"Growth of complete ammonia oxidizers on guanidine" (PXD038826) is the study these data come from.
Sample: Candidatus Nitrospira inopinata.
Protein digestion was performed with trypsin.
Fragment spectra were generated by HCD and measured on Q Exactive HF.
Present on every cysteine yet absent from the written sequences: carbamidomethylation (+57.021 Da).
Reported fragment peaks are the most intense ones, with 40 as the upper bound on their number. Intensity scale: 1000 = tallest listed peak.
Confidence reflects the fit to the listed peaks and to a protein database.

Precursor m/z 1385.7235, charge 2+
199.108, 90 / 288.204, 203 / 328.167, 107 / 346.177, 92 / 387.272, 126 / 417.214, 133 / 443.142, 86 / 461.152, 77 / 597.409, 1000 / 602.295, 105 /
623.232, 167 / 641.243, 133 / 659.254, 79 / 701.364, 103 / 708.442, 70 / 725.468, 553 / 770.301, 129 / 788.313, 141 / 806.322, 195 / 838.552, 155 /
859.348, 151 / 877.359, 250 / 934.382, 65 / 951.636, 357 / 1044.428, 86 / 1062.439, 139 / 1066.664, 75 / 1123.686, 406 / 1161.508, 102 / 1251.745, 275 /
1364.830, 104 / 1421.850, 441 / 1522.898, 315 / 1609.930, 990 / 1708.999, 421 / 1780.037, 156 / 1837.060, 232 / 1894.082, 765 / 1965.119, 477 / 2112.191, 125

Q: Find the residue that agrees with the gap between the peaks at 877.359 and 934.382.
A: Subtraction gives 57.023, which matches the residue mass of glycine (G) (57.021).

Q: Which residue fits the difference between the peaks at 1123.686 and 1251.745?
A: Subtraction gives 128.059, which matches the residue mass of glutamine (Q) (128.059).

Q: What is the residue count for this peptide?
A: It has 27 residues.

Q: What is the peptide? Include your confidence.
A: ESEDPTFAGGAVSTGLQGDLIQPLVIR
Confidence: very high

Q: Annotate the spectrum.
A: internal-PT (199.108); y2 (288.204); internal-PTF-H2O (328.167); internal-PTF (346.177); y3 (387.272); internal-PTFA (417.214); b4-H2O (443.142); b4 (461.152); y5 (597.409); b6-H2O (641.243); b6 (659.254); y6-NH3 (708.442); y6 (725.468); b7-H2O (788.313); b7 (806.322); y7 (838.552); b8-H2O (859.348); b8 (877.359); b9 (934.382); y8 (951.636); b11-H2O (1044.428); b11 (1062.439); y9 (1066.664); y10 (1123.686); b12 (1161.508); y11 (1251.745); y12 (1364.830); y13 (1421.850); y14 (1522.898); y15 (1609.930); y16 (1708.999); y17 (1780.037); y18 (1837.060); y19 (1894.082); y20 (1965.119); y21 (2112.191)

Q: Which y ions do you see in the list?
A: y2, y3, y5, y6, y7, y8, y9, y10, y11, y12, y13, y14, y15, y16, y17, y18, y19, y20 and y21.

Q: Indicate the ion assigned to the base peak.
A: Peak at m/z 597.409, assigned y5: the last 5 residues (PLVIR), charge 1+.

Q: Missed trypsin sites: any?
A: None present.

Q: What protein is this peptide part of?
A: Plastocyanin-like domain-containing protein (NITINOP_0723, A0A0S4KVS0), residues 158 to 184.